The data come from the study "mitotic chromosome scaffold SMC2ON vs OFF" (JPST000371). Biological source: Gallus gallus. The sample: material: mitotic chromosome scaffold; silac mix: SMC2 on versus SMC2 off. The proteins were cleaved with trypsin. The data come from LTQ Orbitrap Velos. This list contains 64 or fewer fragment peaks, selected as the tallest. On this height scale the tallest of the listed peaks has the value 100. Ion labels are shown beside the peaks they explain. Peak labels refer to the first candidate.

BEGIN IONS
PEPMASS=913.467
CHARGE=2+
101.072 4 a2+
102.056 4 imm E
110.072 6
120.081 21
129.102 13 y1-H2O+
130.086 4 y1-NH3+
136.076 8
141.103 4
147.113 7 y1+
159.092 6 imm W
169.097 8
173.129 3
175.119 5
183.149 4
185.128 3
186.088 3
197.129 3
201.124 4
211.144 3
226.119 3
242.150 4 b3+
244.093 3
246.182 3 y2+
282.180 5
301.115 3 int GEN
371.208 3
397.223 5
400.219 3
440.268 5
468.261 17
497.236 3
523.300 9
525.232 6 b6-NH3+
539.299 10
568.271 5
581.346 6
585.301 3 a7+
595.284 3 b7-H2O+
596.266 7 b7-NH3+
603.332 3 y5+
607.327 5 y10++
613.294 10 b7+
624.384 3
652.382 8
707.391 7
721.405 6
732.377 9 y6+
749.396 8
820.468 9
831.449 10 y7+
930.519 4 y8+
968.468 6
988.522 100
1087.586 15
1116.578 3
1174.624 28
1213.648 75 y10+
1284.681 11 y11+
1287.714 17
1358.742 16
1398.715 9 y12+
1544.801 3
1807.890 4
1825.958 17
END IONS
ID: AGIGENAPWVVEDELVK
Confidence: almost certain, 99%
Alternative assignments: none found
Molecular formula: C82H128N20O27
Monoisotopic mass: 1824.9258 Da
Cleavages seen: 10 of 16
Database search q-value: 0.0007
Organism: Gallus gallus
Precursor neutral mass: 1824.919 Da